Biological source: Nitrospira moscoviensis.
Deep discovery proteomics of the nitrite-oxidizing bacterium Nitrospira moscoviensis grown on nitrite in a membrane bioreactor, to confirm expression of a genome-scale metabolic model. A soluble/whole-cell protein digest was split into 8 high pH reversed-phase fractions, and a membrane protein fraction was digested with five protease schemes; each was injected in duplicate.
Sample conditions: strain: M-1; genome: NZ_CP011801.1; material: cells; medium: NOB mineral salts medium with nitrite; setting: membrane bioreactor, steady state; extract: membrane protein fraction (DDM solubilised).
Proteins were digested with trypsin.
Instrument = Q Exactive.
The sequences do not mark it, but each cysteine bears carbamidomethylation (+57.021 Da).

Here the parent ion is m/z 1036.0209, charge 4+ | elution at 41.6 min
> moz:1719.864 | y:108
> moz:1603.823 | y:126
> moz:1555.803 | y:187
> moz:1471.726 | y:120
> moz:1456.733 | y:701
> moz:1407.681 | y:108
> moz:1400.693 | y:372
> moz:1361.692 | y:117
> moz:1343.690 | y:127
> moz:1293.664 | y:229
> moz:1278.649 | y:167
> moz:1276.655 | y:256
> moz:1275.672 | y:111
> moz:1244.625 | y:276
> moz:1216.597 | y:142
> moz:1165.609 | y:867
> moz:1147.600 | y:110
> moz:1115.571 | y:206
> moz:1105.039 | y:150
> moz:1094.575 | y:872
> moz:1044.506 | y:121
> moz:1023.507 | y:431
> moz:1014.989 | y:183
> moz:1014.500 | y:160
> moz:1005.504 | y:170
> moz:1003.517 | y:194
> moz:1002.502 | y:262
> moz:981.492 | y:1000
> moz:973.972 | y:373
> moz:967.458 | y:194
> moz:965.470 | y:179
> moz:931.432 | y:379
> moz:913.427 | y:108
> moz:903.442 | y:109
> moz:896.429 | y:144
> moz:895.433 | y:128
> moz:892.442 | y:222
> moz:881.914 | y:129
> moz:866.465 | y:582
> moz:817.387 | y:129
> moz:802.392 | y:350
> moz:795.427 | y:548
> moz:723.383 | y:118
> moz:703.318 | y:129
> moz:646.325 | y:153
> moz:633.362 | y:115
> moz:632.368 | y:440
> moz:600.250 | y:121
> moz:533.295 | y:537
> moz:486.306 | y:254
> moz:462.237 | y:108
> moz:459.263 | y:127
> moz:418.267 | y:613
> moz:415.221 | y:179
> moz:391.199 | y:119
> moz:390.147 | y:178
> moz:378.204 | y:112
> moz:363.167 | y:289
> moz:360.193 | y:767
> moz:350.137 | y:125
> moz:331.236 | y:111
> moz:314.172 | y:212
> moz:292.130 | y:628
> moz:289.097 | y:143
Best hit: AIETCQVELAERPSAAGYVYLTYVYQALDAYVDSLAK
Posterior probability: 0.99
Formula: C187H286N44O60S
Theoretical neutral mass: 4140.0402 Da
Error: +3.5 ppm
Measured neutral mass: 4140.054 Da
Residues the ladder does not order: A1-E3, C5-Q6, A10-R12, P13-G17, L21-Y23, L35-K37
Peak annotations:
int. CQ	289.097
int. YQ	292.130
b3+	314.172
y3+	331.236
int. DAY	350.137
int. YLT-H2O	360.193
int. YQA	363.167
int. YLT	378.204
int. TCQ	390.147
int. VYQ	391.199
b4+	415.221
y4+	418.267
int. VYQA	462.237
y5+	533.295
y6+	632.368
b6+	703.318
y7+	795.427
b7+	802.392
y8+	866.465
b17++	892.442
b8+	931.432
b18-NH3++	965.470
b18++	973.972
y9+	981.492
b19-H2O++	1014.500
b19-NH3++	1014.989
b19++	1023.507
b9+	1044.506
y10+	1094.575
b20++	1105.039
y11-H2O+	1147.600
y11+	1165.609
y12-H2O+	1275.672
y34+++	1276.655
y12+	1293.664
b12+	1400.693
y13+	1456.733
y14+	1555.803
y31++	1719.864